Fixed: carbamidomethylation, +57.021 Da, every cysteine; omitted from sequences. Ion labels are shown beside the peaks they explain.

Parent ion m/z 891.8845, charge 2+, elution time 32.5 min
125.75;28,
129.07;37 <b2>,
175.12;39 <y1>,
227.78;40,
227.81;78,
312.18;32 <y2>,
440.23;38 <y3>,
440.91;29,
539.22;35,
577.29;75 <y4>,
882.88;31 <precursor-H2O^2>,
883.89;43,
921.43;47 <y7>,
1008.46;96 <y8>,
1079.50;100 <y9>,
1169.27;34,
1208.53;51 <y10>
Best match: GAEESTEASSQEHQHR
How sure: 99%
Lower-ranked matches: none found
Modifications: none | Chemical formula: C69H107N25O31 | Mass error: -1.1 ppm | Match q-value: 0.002 | Species: Mus musculus | Precursor neutral mass: 1781.754 Da

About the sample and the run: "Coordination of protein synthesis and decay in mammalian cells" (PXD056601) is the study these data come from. Sample organism: Mus musculus. For digestion, trypsin was used. Acquisition details: instrument Orbitrap Exploris 480, fragmentation HCD.